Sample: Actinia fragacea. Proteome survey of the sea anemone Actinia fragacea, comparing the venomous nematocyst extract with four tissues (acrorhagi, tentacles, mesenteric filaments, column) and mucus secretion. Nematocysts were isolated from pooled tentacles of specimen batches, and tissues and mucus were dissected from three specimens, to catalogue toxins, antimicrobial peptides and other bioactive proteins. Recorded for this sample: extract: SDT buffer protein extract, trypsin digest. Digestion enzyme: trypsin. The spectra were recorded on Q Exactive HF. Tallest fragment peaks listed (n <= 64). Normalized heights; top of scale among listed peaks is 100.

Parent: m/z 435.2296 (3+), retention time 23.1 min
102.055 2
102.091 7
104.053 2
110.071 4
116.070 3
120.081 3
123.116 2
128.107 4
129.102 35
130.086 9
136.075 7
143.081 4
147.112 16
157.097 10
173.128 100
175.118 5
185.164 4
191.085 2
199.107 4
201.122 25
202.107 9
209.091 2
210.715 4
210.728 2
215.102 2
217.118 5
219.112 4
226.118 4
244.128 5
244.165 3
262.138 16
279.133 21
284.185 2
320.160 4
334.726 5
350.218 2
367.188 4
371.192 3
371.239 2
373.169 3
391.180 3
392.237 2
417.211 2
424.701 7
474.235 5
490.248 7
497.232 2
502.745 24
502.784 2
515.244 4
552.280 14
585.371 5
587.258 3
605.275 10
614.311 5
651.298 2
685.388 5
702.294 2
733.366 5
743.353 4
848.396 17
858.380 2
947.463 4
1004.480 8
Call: SLVGVDKDVEDK - very high
Elemental formula: C55H94N14O22 | Precursor error: +0.2 ppm | Intensity explained: 68% | Bonds covered: 10 of 11 | Neutral mass: 1302.667 Da
Ions assigned: Imm-E at 102.06, y1-18 at 129.10, y1-17 at 130.09, y1 at 147.11, int VG at 157.10, a2 at 173.13, b2 at 201.12, int VD at 215.10, y2-18 at 244.13, y2 at 262.14, y6^2+ at 367.19, int VGVD at 371.19, y3-18 at 373.17, y3 at 391.18, y7^2+ at 424.70, y8^2+ at 474.24, y4 at 490.25, y9^2+ at 502.75, y10^2+ at 552.28, y5 at 605.28, y6 at 733.37, y7 at 848.40, y8 at 947.46, y9 at 1004.48